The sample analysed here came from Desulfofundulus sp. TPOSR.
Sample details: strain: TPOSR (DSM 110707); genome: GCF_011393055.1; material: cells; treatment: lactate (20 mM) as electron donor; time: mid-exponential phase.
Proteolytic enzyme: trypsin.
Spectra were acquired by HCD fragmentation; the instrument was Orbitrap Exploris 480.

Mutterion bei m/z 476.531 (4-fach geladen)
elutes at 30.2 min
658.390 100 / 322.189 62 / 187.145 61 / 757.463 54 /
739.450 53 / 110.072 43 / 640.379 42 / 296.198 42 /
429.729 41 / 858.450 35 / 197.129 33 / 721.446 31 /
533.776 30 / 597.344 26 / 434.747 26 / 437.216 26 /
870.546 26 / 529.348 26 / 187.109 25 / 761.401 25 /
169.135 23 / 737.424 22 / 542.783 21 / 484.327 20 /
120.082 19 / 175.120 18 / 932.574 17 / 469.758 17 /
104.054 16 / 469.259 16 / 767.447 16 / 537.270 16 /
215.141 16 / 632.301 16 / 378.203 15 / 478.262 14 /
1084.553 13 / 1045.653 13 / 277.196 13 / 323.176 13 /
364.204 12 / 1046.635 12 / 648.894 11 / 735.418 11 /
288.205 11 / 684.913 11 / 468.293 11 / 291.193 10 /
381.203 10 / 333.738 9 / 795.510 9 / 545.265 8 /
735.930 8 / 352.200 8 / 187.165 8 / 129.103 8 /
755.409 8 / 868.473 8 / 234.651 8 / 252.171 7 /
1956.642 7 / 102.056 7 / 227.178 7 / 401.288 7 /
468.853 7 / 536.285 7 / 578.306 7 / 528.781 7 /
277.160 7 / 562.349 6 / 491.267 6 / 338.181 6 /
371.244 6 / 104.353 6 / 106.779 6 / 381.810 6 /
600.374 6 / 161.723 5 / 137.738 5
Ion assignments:
imm(H): 110.072
imm(F): 120.082
y1: 175.120
a2: 187.145
b2-H2O: 197.129
b2: 215.141
b5++: 291.193
y2: 322.189
int(PPGA): 323.176
int(TLH): 352.200
b3: 371.244
y7++: 381.203
y8++: 429.729
y3: 437.216
int(TRLP): 468.293
b4: 484.327
y4: 536.285
int(PPGAVD): 537.270
y16+++: 597.344
b12-NH3++: 640.379
b12++: 648.894
y7: 761.401
b7: 795.510
y8: 858.450
b9: 1045.653
Best candidate: ITRLPLTLHPPGAVDFR
Certainty: near certain, 99%
Modified residues: none
Chemical formula: C88H143N25O22
Theoretical neutral mass: 1902.0840 Da
Explained intensity: 40%
Cleavages seen: 13 of 16
Residues the ladder does not order: L6-T7, L8-H9, P11-G12